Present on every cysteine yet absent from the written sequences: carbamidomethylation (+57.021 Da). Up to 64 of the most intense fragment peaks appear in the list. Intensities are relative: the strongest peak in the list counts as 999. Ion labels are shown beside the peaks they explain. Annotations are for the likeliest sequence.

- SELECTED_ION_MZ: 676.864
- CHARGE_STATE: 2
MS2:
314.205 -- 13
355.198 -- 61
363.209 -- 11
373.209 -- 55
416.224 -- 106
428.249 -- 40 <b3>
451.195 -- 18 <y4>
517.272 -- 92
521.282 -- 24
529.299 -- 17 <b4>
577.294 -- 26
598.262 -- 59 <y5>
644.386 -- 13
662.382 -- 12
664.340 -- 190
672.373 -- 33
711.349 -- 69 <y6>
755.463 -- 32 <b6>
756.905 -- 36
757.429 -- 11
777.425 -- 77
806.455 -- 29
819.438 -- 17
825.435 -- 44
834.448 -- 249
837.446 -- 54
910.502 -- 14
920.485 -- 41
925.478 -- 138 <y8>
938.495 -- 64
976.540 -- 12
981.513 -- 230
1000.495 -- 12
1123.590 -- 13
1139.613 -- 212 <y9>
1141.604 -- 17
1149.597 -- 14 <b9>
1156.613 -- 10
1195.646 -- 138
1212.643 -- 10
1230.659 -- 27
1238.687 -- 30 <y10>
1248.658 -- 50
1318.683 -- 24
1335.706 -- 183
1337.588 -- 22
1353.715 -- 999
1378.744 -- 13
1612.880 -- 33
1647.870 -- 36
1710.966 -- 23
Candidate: NVK[+86.0368]TLIFCSGK, highly likely, 90%
PTMs: hydroxyisobutyrylation on K3
Formula: C60H101N15O18S
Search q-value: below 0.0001
Source protein: 2-oxoadipate dehydrogenase complex component E1 (Dhtkd1, A2ATU0)
Species: Mus musculus
Neutral mass: 1351.713 Da

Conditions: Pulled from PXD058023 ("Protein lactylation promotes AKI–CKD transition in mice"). Organism of origin: Mus musculus. Sample conditions: material: kidney. Protease used: trypsin. Mass spectrometer used: timsTOF Pro. The software merged each recognised isotope cluster into one peak at charge 1.